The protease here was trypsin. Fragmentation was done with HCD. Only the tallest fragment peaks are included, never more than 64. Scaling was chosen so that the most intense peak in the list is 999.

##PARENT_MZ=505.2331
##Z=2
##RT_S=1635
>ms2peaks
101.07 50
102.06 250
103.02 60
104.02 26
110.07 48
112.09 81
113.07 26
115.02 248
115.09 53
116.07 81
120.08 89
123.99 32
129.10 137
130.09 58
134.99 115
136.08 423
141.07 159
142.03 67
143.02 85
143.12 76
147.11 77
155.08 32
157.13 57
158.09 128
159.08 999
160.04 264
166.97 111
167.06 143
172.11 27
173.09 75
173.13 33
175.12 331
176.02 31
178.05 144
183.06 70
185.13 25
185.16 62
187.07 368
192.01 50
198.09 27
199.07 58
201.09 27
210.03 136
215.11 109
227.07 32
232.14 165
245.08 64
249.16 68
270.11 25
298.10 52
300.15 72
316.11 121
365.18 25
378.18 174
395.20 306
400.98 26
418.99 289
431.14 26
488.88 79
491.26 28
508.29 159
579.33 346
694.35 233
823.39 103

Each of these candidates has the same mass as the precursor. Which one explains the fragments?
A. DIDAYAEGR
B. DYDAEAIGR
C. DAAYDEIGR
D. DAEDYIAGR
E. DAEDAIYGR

E fits best. b and y ions matched to peaks: 2 for A, 2 for B, 4 for C, 8 for D and 10 for E.

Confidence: very strong
Fragment assignments: 175.12 -> y1 | 232.14 -> y2 | 395.20 -> y3 | 508.29 -> y4 | 579.33 -> y5 | 694.35 -> y6 | 823.39 -> y7 | 187.07 -> b2 | 316.11 -> b3 | 431.14 -> b4 | 158.09 -> y1-NH3 | 215.11 -> y2-NH3 | 378.18 -> y3-NH3 | 491.26 -> y4-NH3 | 298.10 -> b3-H2O | 159.08 -> a2 | 157.13 -> internal AI-CO | 173.09 -> internal AE-CO | 185.13 -> internal AI | 201.09 -> internal AE | 227.07 -> internal ED-H2O | 245.08 -> internal ED | 300.15 -> internal DAI | 102.06 -> E immonium | 112.09 -> R-NH3 immonium | 136.08 -> Y immonium